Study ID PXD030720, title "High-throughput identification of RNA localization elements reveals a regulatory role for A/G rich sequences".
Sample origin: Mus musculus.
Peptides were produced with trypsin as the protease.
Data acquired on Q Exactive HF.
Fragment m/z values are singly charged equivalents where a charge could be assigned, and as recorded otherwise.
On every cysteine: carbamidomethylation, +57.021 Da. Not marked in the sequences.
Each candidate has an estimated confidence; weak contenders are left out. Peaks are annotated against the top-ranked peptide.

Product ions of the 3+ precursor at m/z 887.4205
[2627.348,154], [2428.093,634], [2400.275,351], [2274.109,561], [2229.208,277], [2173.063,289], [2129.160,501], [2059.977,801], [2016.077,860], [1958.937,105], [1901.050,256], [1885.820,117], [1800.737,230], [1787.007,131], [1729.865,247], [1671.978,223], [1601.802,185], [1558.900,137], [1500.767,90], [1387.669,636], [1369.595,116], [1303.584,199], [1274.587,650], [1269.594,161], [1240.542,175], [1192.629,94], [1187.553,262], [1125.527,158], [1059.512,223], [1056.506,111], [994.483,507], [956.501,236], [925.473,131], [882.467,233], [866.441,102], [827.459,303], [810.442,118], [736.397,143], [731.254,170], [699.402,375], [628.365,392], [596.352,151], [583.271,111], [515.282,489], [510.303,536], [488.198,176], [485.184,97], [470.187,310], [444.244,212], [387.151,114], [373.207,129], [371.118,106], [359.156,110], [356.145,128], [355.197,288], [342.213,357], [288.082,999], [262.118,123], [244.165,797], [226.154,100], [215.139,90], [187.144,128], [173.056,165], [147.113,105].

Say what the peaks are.
y1 (147.113); y5 (596.352); y7 (810.442); y8 (925.473); y9 (1056.506); y10 (1187.553); y11 (1274.587); y12 (1387.669); y13 (1500.767); y14 (1601.802); y16 (1729.865); y18 (1958.937); y19 (2059.977); y20 (2173.063); y21 (2274.109); b2 (173.056); b3 (288.082); b4 (387.151); b5 (488.198); b5-H2O (470.187); b6-H2O (583.271); a4 (359.156)

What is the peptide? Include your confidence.
DGDVTITNDGATILSMMDVDHQIAK
Match confidence: confident, 99%

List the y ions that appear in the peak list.
y1, y5, y7, y8, y9, y10, y11, y12, y13, y14, y16, y18, y19, y20 and y21.